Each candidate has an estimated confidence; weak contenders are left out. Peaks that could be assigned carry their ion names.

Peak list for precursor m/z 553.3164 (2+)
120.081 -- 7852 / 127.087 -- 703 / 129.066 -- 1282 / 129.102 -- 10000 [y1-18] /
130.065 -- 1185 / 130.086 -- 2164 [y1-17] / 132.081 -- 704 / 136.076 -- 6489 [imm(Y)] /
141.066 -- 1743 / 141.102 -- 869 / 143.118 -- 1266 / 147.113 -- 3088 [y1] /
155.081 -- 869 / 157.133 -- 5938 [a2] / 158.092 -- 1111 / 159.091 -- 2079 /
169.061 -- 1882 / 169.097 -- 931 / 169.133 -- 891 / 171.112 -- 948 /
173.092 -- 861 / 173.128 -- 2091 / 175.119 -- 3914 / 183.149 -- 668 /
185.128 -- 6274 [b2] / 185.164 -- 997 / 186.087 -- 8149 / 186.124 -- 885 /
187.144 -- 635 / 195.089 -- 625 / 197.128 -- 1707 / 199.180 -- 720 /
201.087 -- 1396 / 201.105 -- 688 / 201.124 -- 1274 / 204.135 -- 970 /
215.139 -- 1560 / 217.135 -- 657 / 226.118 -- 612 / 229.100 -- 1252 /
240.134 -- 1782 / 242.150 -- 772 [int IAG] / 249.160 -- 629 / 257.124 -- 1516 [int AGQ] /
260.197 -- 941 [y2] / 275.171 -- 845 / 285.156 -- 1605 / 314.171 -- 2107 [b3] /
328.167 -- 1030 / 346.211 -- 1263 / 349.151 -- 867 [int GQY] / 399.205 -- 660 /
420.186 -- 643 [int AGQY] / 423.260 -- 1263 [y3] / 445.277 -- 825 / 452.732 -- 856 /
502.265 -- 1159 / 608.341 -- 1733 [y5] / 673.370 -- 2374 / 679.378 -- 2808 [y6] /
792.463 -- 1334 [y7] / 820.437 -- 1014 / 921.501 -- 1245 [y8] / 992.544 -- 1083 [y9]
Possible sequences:
  LAEIAGQYLK 99%
Mods: none | Elemental formula: C51H84N12O15 | Precursor error: +0.3 ppm | Bonds covered: 8 of 9 | Neutral mass: 1104.618 Da | Order not shown by the fragments: G6-Q7

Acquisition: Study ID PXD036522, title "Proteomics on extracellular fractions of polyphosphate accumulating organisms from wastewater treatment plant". Conditions of this sample: organism: polyphosphate accumulating organism enrichment (Ca. Accumulibacter, Dechloromonas); material: extracellular polymeric substances of enrichment biomass; treatment: 13C-acetate labelling; medium: mineral medium with acetate and yeast extract; setting: anaerobic-aerobic sequencing batch reactor, end of aerobic phase; extract: alkaline EPS extraction (0.1 M NaOH, 80 °C). Cleavage enzyme: trypsin. The peptide ions were fragmented by HCD; the mass spectrometer was Q Exactive.